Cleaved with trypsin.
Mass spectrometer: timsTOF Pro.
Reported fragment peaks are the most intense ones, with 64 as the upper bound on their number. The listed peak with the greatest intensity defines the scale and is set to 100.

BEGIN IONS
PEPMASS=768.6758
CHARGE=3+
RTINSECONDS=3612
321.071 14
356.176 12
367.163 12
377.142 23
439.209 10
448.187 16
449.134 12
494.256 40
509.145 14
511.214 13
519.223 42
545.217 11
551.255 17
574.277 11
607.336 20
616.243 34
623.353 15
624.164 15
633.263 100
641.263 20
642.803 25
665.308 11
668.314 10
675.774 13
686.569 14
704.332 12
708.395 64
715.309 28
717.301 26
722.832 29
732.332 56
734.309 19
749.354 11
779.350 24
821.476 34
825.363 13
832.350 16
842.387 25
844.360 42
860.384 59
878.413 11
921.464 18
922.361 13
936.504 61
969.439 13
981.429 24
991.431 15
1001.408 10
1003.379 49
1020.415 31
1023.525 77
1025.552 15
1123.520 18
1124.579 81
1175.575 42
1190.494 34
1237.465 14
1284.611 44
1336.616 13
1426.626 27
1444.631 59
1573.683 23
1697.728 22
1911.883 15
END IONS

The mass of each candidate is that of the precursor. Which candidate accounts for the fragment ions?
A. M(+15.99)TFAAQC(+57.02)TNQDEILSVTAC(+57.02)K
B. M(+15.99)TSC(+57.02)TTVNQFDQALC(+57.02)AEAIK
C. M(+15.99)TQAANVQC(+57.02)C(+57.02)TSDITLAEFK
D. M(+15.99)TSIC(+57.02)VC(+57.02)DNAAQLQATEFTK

C
The b and y ions that match come to 0 for A, 0 for B, 18 for C and 0 for D.

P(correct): 99%
Fragment assignments: {"b3": 377.142, "b4": 448.187, "y4": 494.256, "internal-C(+57.02)C(+57.02)TS": 509.145, "b5": 519.223, "y5": 607.336, "b6-NH3": 616.243, "b6": 633.263, "y11++": 642.803, "a7": 704.332, "y6": 708.395, "b7-NH3": 715.309, "y12++": 722.832, "b7": 732.332, "y7": 821.476, "b8-H2O": 842.387, "b8": 860.384, "y8": 936.504, "b9-NH3": 1003.379, "b9": 1020.415, "y9": 1023.525, "y10": 1124.579, "y11": 1284.611, "y12-H2O": 1426.626, "y12": 1444.631}